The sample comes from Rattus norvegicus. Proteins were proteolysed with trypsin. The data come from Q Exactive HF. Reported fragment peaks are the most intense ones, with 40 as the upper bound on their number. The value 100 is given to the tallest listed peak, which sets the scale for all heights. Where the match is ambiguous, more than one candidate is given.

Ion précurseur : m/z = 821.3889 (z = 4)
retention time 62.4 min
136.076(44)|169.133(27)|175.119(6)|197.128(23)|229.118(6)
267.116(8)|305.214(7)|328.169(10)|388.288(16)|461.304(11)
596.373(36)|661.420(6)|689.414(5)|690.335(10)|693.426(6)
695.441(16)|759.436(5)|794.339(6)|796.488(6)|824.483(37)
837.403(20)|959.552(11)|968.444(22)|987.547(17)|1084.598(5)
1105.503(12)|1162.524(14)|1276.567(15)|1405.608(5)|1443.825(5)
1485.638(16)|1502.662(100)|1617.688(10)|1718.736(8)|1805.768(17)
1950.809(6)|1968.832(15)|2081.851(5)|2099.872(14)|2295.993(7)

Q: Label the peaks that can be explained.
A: 1502.66 = y12, 136.08 = Y immonium, 824.48 = b4, 596.37 = b2, 169.13 = internal PV-CO, 197.13 = internal PV, 968.44 = y7, 837.40 = y6, 987.55 = b5, 1805.77 = y15, 695.44 = b3, 1485.64 = y12-NH3, 1276.57 = y10, 1968.83 = y16, 2099.87 = y17, 1162.52 = y9, 1105.50 = y8, 959.55 = a5, 328.17 = internal PVM, 690.34 = y5, 1617.69 = y13, 1718.74 = y14, 305.21 = whole tag, 2295.99 = y19, 175.12 = y1, 229.12 = internal VE, 796.49 = a4, 661.42 = internal K(+304.21)VE, 1950.81 = y16-H2O, 1405.61 = y11, 2081.85 = y17-H2O, 1084.60 = b6

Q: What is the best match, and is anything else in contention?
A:
1) YK(+304.21)VEYPVMYSTDPENGHMFNC(+57.02)IQR (very strong, 98%)

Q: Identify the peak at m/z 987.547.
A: The peak at m/z 987.547 is b5: the first 5 residues (YKVEY), charge 1+.

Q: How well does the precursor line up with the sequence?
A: Referenced to the computed m/z of 821.3890, the error is -0.1 ppm.

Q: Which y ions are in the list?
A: y1, y5, y6, y7, y8, y9, y10, y11, y12, y13, y14, y15, y16, y17 and y19.

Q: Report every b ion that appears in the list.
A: b2, b3, b4, b5 and b6.